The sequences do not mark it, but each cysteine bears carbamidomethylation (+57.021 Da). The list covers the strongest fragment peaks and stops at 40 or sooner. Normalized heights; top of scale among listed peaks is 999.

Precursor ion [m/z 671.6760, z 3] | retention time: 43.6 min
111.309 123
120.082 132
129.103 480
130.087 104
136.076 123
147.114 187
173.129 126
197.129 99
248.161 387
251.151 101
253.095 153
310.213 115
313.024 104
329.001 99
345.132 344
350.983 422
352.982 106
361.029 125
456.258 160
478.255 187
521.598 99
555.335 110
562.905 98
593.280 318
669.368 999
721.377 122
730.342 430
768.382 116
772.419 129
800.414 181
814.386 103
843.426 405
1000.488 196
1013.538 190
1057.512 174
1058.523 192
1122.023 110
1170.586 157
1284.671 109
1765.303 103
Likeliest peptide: RVEAVNMAEGIIHDTETK
P(correct): 0.99
Modifications: none
Calculated monoisotopic mass: 2011.9997 Da
Intensity explained: 67%
Backbone bonds with an ion: 12 of 17
Taxon: Homo sapiens
Precursor neutral mass: 2012.006 Da
Residues whose order the peaks leave open: R1-A4, A8-E9, T15-E16
Matched peaks: 129.10: y1-H2O | 130.09: y1-NH3 | 147.11: y1 | 248.16: y2 | 251.15: internal IH | 253.10: internal HD | 456.26: b4 | 478.26: y4 | 555.34: b5 | 593.28: y5 | 669.37: b6 | 730.34: y6 | 768.38: b14^2 | 772.42: a7 | 800.41: b7 | 843.43: y7 | 1000.49: b9 | 1013.54: y9 | 1057.51: b10 | 1058.52: b10 isotope | 1170.59: b11

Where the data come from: The sample analysed here came from Homo sapiens. Fragmentation | HCD.